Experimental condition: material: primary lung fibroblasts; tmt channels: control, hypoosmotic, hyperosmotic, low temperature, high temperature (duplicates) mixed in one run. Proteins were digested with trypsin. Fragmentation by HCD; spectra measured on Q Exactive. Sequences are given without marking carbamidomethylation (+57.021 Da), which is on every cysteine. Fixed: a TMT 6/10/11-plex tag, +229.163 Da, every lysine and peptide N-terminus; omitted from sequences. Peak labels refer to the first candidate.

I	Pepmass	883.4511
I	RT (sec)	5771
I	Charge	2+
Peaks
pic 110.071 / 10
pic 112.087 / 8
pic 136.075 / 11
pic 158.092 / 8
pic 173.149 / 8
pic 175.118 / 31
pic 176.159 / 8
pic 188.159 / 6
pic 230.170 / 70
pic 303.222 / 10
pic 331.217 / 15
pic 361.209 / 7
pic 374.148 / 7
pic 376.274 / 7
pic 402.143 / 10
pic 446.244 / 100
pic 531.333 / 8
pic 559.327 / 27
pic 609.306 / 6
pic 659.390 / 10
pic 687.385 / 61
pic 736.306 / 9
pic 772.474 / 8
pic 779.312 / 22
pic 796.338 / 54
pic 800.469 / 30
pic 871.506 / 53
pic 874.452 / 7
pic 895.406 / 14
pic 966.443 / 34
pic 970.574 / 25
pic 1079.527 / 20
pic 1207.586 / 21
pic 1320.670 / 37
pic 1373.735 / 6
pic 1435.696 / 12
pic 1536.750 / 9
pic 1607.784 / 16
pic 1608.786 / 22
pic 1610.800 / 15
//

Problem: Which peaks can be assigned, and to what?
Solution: b2 at 446.24 | tag ion at 230.17 | b4 at 687.39 | y7 at 796.34 | b6 at 871.51 | y12 at 1320.67 | y9 at 966.44 | y1 at 175.12 | b5 at 800.47 | b3 at 559.33 | b7 at 970.57 | y7-NH3 at 779.31 | y11 at 1207.59 | y10 at 1079.53 | b1 at 331.22 | y8 at 895.41 | y13 at 1435.70 | imm Y at 136.08 | a1 at 303.22 | a4 at 659.39 | PSGC internal at 402.14 | y1-NH3 at 158.09 | imm R-NH3 at 112.09 | a5 at 772.47 | a3 at 531.33 | precursor-H2O^2+ at 874.45

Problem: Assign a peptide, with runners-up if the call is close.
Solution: TDIQIAVPSGCYGR [90%]

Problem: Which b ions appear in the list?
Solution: b1, b2, b3, b4, b5, b6 and b7.